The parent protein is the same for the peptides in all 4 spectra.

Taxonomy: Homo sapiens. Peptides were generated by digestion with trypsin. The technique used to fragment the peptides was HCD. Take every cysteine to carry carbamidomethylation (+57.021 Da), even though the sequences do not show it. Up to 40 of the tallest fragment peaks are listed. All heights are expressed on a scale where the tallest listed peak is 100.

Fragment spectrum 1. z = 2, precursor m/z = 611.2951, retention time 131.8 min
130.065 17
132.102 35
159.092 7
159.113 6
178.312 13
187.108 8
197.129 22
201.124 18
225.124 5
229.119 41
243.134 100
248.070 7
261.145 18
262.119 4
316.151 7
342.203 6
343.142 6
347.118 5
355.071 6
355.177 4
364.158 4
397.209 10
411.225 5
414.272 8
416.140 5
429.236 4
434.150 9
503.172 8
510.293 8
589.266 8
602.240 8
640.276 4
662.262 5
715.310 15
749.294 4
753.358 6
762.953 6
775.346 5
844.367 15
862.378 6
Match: VEISCWSVEL
Confidence: 99%
Assigned peaks:
130.065 17 ?
132.102 35 y1
159.092 7 imm. W
159.113 6 int SV-CO
178.312 13 ?
187.108 8 int SV
197.129 22 ?
201.124 18 a2
225.124 5 ?
229.119 41 b2
243.134 100 y2-H2O
248.070 7 int SC
261.145 18 y2
262.119 4 ?
316.151 7 int SVE
342.203 6 b3
343.142 6 ?
347.118 5 int CW
355.071 6 ?
355.177 4 ?
364.158 4 ?
397.209 10 ?
411.225 5 b4-H2O
414.272 8 ?
416.140 5 int SCW-H2O
429.236 4 b4
434.150 9 int SCW
503.172 8 ?
510.293 8 ?
589.266 8 b5
602.240 8 ?
640.276 4 ?
662.262 5 ?
715.310 15 ?
749.294 4 ?
753.358 6 ?
762.953 6 ?
775.346 5 b6
844.367 15 b7-H2O
862.378 6 b7

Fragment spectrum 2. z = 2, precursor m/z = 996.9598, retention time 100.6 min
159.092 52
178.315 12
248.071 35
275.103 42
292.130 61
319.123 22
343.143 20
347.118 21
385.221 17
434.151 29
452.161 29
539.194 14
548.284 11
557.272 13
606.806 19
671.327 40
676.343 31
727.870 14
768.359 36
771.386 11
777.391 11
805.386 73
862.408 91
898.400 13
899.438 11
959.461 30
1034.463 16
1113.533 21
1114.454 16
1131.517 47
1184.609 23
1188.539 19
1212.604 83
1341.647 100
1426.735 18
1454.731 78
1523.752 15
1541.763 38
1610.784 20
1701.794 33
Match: RLDYQEGPPGVEISCWS
Confidence: 99%
Assigned peaks:
159.092 52 imm. W
178.315 12 ?
248.071 35 int SC
275.103 42 ?
292.130 61 y2
319.123 22 int CW-CO
343.143 20 ?
347.118 21 int CW
385.221 17 b3
434.151 29 y3-H2O
452.161 29 y3
539.194 14 y4
548.284 11 b4
557.272 13 b10++
606.806 19 b11++
671.327 40 b12++
676.343 31 b5
727.870 14 b13++
768.359 36 ?
771.386 11 b14++
777.391 11 a6
805.386 73 b6
862.408 91 b7
898.400 13 ?
899.438 11 ?
959.461 30 b8
1034.463 16 y9
1113.533 21 b10
1114.454 16 ?
1131.517 47 y10
1184.609 23 a11
1188.539 19 y11
1212.604 83 b11
1341.647 100 b12
1426.735 18 a13
1454.731 78 b13
1523.752 15 b14-H2O
1541.763 38 b14
1610.784 20 ?
1701.794 33 b15

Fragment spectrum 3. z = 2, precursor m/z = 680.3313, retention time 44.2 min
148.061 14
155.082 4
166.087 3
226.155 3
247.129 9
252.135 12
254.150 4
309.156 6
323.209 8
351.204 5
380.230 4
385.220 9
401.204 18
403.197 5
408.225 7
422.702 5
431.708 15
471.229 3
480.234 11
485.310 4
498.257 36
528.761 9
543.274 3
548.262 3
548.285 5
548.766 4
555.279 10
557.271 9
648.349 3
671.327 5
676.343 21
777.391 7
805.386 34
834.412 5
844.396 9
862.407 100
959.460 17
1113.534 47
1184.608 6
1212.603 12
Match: RLDYQEGPPGVE
Confidence: 99%
Assigned peaks:
148.061 14 y1
155.082 4 int GP
166.087 3 ?
226.155 3 ?
247.129 9 y2
252.135 12 int GPP
254.150 4 int PGV
309.156 6 int GPPG
323.209 8 ?
351.204 5 int PPGV
380.230 4 ?
385.220 9 b3
401.204 18 y4
403.197 5 b6++
408.225 7 ?
422.702 5 b7-H2O++
431.708 15 b7++
471.229 3 b8-H2O++
480.234 11 b8++
485.310 4 ?
498.257 36 y5
528.761 9 b9++
543.274 3 ?
548.262 3 b10-H2O++
548.285 5 b4
548.766 4 b10-H2O++ isotope
555.279 10 y6
557.271 9 b10++
648.349 3 a5
671.327 5 prec-H2O++
676.343 21 b5
777.391 7 a6
805.386 34 b6
834.412 5 a7
844.396 9 b7-H2O
862.407 100 b7
959.460 17 b8
1113.534 47 b10
1184.608 6 a11
1212.603 12 b11

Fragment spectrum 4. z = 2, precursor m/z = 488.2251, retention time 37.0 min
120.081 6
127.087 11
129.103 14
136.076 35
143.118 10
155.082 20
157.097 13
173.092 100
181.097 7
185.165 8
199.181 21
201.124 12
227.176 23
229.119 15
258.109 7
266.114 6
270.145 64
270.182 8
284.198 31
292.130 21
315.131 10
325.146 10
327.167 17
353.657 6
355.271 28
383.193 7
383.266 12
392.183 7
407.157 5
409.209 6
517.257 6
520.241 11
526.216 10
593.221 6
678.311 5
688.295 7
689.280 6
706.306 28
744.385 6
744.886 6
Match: LDYQEGPPG
Confidence: 99%
Assigned peaks:
120.081 6 ?
127.087 11 ?
129.103 14 ?
136.076 35 imm. Y
143.118 10 ?
155.082 20 y2-H2O
157.097 13 ?
173.092 100 y2
181.097 7 ?
185.165 8 ?
199.181 21 ?
201.124 12 a2
227.176 23 ?
229.119 15 b2
258.109 7 int QE
266.114 6 ?
270.145 64 y3
270.182 8 ?
284.198 31 ?
292.130 21 int YQ
315.131 10 int QEG
325.146 10 ?
327.167 17 y4
353.657 6 ?
355.271 28 ?
383.193 7 ?
383.266 12 ?
392.183 7 b3
407.157 5 int DYQ
409.209 6 ?
517.257 6 ?
520.241 11 b4
526.216 10 ?
593.221 6 ?
678.311 5 a6
688.295 7 b6-H2O
689.280 6 b6-NH3
706.306 28 b6
744.385 6 ?
744.886 6 ?

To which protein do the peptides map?
Inter-alpha-trypsin inhibitor heavy chain H4 (ITIH4, Q14624).

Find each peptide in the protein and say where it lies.
RLDYQEGPPGVE (911-922), RLDYQEGPPGVEISCWS (911-927), LDYQEGPPG (912-920), VEISCWSVEL (921-930).

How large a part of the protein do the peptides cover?
They cover 2% of the protein, 20 of its 930 residues.